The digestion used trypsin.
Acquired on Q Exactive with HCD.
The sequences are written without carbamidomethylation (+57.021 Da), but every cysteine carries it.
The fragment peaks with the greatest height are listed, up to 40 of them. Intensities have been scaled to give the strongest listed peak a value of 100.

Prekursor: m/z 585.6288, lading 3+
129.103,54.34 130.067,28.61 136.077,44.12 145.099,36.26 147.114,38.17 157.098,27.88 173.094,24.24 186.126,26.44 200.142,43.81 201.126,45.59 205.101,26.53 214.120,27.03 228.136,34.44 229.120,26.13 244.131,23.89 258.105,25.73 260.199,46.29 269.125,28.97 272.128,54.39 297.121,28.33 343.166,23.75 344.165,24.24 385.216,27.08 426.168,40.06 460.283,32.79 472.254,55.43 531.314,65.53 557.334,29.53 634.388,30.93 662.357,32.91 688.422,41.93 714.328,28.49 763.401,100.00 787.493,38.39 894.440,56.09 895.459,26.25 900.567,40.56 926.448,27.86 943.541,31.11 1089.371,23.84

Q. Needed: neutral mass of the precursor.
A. That works out to 1753.865 Da: (m/z − 1.00728) × 3.

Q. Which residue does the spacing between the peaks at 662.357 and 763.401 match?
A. They sit 101.044 apart, and that matches threonine (T) (residue mass 101.048).

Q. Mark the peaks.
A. y1 (147.114), y2 (260.199), y4 (460.283), y5 (531.314), y6 (662.357), y7 (763.401), y8 (894.440), b2 (173.094), b7 (714.328), y1-H2O (129.103), b3-H2O (269.125), a2 (145.099)

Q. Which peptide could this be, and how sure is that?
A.
1) ATNVEQAFMTMAAEIK 0.99

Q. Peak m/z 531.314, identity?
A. It is y5 at m/z 531.314: the last 5 residues (AAEIK), charge 1+.

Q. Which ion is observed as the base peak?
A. For m/z 763.401, the assignment is y7: the last 7 residues (TMAAEIK), charge 1+.

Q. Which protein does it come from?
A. Ras-related protein Rab-1B (RAB1B, Q9H0U4), residues 155 to 170 (other genes whose proteins hold it: 1).